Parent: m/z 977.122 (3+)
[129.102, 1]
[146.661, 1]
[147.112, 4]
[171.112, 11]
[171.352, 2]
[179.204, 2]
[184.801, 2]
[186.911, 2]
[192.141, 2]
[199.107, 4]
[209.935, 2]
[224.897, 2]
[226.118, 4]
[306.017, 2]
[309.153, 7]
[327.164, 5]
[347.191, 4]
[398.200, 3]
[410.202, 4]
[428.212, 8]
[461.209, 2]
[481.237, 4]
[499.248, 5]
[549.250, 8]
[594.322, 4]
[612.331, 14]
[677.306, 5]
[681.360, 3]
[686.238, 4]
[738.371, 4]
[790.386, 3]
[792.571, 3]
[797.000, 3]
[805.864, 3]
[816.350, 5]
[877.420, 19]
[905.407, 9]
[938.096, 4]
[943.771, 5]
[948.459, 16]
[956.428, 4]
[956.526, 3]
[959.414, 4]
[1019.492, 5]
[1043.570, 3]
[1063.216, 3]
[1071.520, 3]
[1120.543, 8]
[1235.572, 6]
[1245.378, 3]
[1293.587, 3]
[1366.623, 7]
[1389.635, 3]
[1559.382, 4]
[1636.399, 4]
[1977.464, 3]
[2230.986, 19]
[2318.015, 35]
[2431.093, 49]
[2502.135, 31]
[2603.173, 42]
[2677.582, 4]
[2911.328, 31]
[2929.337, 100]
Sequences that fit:
#1 TPQTALSSQVDAVSSEADTAASLQSDAEK and a sodium ion in place of a proton (+21.982 Da), position not fixed by the fragments (confidence 0.90)
Observed mass: 2928.344 Da
Fragment ions: 129.102 y1-H2O, 147.112 y1, 171.112 a2, 199.107 b2, 226.118 internal-PQ, 309.153 b3-H2O, 327.164 b3, 347.191 y3, 398.200 internal-PQTA, 410.202 b4-H2O, 428.212 b4, 481.237 b5-H2O, 499.248 b5, 549.250 y5, 594.322 b6-H2O, 612.331 b6, 677.306 y6, 681.360 b7-H2O, 790.386 y7, 816.350 y16++, 877.420 y8, 948.459 y9, 1019.492 y10, 1120.543 y11, 1235.572 y12, 1293.587 y26-NH3++, 2230.986 y22, 2318.015 y23, 2431.093 y24, 2502.135 y25, 2603.173 y26, 2929.337 p

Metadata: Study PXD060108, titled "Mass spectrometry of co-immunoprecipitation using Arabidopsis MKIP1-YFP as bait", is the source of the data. Material from Arabidopsis thaliana was analysed. Sample conditions: strain: Col-0; extract: anti-YFP co-immunoprecipitate. enzyme=trypsin. Instrument | Q Exactive. Where isotope peaks gave a fragment's charge, it was converted to its singly charged m/z.